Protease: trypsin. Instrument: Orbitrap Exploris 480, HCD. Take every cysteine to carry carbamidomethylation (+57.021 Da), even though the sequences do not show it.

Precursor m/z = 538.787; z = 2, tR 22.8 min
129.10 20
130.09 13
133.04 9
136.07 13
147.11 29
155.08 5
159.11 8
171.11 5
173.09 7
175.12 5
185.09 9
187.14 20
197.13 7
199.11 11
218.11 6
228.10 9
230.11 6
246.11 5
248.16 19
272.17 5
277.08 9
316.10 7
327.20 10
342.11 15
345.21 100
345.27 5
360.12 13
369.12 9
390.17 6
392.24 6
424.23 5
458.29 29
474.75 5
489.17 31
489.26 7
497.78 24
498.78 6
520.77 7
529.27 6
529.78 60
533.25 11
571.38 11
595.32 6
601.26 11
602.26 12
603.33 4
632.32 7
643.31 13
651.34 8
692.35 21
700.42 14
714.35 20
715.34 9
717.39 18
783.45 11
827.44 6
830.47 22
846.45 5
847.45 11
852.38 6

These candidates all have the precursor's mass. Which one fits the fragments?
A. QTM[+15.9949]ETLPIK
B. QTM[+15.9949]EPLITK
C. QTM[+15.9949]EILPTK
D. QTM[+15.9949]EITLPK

Option C. Matched b and y ions per candidate: 7 for A, 8 for B, 10 for C and 8 for D.

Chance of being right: 0.99
Peak identities: {"y3": 345.21, "parent-H2O 2+": 529.78, "b4-NH3": 489.17, "y1": 147.11, "y4": 458.29, "b6-H2O": 714.35, "y1-H2O": 129.10, "y2": 248.16, "y6": 700.42, "y1-NH3": 130.09, "b3-NH3": 360.12, "y7": 847.45, "y5": 571.38, "int. PT": 199.11, "b5-H2O": 601.26, "y3-H2O": 327.20, "int. M[+15.9949]E": 277.08, "b2": 230.11, "int. M[+15.9949]EI": 390.17, "y7 2+": 424.23, "int. PT-CO": 171.11, "y8 2+": 474.75}